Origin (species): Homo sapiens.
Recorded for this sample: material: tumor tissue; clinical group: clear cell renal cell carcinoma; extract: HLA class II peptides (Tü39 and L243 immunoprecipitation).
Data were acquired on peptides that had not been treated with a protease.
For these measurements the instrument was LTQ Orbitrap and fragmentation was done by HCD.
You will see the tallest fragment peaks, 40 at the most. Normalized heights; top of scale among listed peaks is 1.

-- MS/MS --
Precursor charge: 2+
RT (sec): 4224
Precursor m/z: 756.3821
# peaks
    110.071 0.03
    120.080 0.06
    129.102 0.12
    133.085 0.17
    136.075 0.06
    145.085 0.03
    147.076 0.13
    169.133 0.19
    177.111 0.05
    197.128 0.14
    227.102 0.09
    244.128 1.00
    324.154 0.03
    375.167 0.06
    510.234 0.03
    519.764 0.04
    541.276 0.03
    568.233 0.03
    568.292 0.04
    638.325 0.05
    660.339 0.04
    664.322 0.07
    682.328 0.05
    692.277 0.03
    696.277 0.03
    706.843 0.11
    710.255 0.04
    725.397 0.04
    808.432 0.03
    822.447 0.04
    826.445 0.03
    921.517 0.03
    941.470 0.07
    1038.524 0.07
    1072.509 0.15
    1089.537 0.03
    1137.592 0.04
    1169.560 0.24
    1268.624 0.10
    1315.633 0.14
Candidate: VPPEWKALTDMPQ - 0.99
Molecular formula: C69H106N16O20S
Calculated mass: 1510.7490 Da
Precursor mass error: +0.4 ppm
Intensity explained: 64%
Cleavages seen: 8 of 12
Taxon: Homo sapiens
Measured neutral mass: 1510.750 Da
Order not shown by the fragments: P3-E4, W5-A7, T9-D10
Assigned peaks: 147.076 (y1) | 244.128 (y2) | 375.167 (y3) | 1089.537 (y9) | 1315.633 (y11) | 706.843 (y12 2+) | 197.128 (b2) | 808.432 (b7) | 921.517 (b8) | 1137.592 (b10) | 1268.624 (b11) | 227.102 (y2-NH3) | 1072.509 (y9-NH3) | 169.133 (a2) | 324.154 (internal PPE) | 510.234 (internal PPEW) | 541.276 (internal PEWK) | 638.325 (internal PPEWK) | 725.397 (internal PEWKAL)